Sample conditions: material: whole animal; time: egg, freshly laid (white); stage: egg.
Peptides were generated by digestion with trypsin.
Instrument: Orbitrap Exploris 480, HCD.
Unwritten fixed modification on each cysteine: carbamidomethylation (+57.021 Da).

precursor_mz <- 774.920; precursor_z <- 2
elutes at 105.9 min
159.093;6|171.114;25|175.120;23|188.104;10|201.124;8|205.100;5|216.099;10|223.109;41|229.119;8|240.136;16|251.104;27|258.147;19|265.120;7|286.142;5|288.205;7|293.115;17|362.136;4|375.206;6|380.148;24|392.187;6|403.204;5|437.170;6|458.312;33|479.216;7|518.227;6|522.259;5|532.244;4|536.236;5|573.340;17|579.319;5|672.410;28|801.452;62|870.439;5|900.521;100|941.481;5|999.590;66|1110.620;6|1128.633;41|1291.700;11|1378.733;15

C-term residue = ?
The residue is arginine (R).

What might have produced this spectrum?
GISYEVVEVDAVLR [99%]

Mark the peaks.
900.52  y8
999.59  y9
801.45  y7
1128.63  y10
223.11  internal SY-CO
458.31  y4
672.41  y6
251.10  internal SY
171.11  b2
380.15  internal SYE
175.12  y1
258.15  b3
293.12  internal YE
573.34  y5
240.14  b3-H2O
1378.73  y12
1291.70  y11
201.12  internal IS
229.12  internal EV
288.21  y2
479.22  internal SYEV
265.12  internal YE-CO
1110.62  y10-H2O
392.19  internal YEV
286.14  internal VDA
403.20  b4-H2O
362.14  internal SYE-H2O
532.24  b5-H2O

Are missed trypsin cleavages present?
None.